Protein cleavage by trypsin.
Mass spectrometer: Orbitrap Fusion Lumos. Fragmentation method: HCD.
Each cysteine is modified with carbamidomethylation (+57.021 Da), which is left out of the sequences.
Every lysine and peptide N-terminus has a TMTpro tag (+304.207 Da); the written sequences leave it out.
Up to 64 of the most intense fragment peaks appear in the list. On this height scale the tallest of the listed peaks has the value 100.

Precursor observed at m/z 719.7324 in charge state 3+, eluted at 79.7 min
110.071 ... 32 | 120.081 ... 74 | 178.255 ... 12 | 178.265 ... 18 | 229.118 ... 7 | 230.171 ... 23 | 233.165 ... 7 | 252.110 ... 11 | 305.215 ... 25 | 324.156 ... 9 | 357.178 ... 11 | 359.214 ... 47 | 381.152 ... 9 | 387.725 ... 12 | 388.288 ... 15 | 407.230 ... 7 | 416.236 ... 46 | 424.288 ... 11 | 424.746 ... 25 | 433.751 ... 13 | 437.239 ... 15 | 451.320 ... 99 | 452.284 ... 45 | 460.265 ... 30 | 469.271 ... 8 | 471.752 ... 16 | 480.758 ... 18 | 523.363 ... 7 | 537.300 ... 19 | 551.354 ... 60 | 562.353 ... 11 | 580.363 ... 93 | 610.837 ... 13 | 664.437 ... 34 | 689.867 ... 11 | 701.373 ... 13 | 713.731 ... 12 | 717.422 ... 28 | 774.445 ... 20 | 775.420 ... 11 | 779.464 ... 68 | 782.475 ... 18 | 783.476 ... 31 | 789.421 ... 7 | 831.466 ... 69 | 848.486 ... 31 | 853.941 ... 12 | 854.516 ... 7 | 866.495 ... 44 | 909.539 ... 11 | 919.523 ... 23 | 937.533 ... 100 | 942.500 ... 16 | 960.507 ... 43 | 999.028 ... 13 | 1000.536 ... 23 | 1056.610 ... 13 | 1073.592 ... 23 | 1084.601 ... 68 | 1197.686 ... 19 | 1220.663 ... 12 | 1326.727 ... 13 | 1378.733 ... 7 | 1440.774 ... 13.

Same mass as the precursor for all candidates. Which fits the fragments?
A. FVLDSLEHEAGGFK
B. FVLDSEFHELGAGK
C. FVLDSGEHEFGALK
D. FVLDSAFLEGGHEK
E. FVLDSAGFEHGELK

D fits best.

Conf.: secure
Matched peaks: 937.533 [b6]; 451.320 [y1]; 580.363 [y2]; 120.081 [imm F]; 831.466 [y5]; 779.464 [b4]; 1084.601 [b7]; 551.354 [b2]; 359.214 [y3++]; 416.236 [y5++]; 452.284 [b1]; 866.495 [b5]; 960.507 [y6]; 664.437 [b3]; 110.071 [imm H]; 848.486 [b5-H2O]; 717.422 [y3]; 305.215 [tag ion]; 919.523 [b6-H2O]; 1073.592 [y7]; 774.445 [y4]; 1197.686 [b8]; 537.300 [y7++]; 480.758 [y6++]; 942.500 [y6-H2O]; 471.752 [y6-H2O++]; 1056.610 [a7]; 1326.727 [b9]; 610.837 [y8++]; 1440.774 [b11]; 1220.663 [y8]; 853.941 [b13++]; 713.731 [p-H2O+++]; 387.725 [y4++]; 252.110 [int GGH]; 357.178 [int LEGG]; 562.353 [y2-H2O]; 424.288 [a1]; 909.539 [a6]; 689.867 [y10++]; 381.152 [int EGGH]; 1378.733 [y10]; 789.421 [b12++]; 229.118 [int LD]; 407.230 [y5-H2O++]